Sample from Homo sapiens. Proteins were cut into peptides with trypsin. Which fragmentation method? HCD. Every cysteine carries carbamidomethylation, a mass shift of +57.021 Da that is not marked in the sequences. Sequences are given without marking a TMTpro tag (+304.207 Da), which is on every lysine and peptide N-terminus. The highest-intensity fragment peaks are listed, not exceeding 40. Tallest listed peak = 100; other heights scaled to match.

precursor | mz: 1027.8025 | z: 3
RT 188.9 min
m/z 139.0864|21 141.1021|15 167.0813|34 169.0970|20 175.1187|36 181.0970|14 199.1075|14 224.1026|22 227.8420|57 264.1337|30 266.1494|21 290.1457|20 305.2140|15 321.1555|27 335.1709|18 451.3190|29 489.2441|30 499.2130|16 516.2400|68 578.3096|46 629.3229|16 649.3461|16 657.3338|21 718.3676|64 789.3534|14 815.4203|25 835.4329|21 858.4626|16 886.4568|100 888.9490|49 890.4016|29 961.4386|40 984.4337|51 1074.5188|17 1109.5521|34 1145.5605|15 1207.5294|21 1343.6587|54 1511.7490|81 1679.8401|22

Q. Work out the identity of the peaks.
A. y1 +R at 175.1187, y2 +D at 290.1457, y4 +PE at 516.2400, y5 +I at 629.3229, y6 +C at 789.3534, y7 +T at 890.4016, y8 +A at 961.4386, y9 +L at 1074.5188, y10 +A at 1145.5605, y12 +PT at 1343.6587, y14 +PA at 1511.7490, y16 +PA at 1679.8401, y17++ +P at 888.9490, b3 +SAD at 578.3096, b4 +A at 649.3461, b7 +S(+79.97)PA at 984.4337, y4-NH3 at 499.2130, b5-H3PO4 at 718.3676, b6-H3PO4 at 815.4203, b7-H3PO4 at 886.4568, b10-H3PO4 at 1207.5294, int(PA-CO) at 141.1021, int(PA) at 169.0970, int(PT-H2O) at 181.0970, int(PT) at 199.1075, int(PAP) at 266.1494, intact tag at 305.2140

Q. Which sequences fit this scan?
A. SADAS(+79.97)PAPGS(+79.97)PPAPAPTALATCIPEDR [0.99]